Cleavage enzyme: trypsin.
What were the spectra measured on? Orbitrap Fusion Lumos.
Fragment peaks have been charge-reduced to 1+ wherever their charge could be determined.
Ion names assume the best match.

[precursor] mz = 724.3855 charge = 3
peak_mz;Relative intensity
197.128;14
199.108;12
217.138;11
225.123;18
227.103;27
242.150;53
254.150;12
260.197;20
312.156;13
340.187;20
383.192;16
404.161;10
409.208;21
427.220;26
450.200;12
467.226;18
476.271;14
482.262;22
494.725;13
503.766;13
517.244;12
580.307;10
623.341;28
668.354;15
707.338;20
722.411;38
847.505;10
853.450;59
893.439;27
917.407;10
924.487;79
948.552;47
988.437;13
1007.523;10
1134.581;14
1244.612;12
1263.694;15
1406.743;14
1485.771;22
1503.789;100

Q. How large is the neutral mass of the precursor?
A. 2170.135 Da, obtained as 3 × (m/z − 1.00728).

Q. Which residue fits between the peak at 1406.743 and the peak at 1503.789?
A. The observed gap, 97.046, agrees with the residue mass of proline (P), 97.053.

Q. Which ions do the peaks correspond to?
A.
m/z 1503.79: y14
m/z 924.49: y8
m/z 853.45: y7
m/z 242.15: b2
m/z 722.41: y6
m/z 623.34: y5
m/z 227.10: int(PE)
m/z 427.22: int(PEIS)
m/z 1485.77: y14-H2O
m/z 260.20: y2
m/z 340.19: int(PEI)
m/z 225.12: b2-NH3
m/z 467.23: int(PPTGN)
m/z 383.19: int(SPPT)
m/z 1406.74: y13
m/z 1134.58: b11
m/z 476.27: y4
m/z 199.11: int(PT)
m/z 580.31: int(PPTGNL)

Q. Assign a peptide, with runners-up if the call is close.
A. LQPEISPPTGNLAMVFTDIK - 0.99

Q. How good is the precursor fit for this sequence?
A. Calculated m/z 724.3854 implies an error of +0.1 ppm.

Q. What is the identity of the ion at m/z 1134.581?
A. m/z 1134.581: b11, the first 11 residues (LQPEISPPTGN), charge 1+.

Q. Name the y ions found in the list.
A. y2, y4, y5, y6, y7, y8, y13 and y14.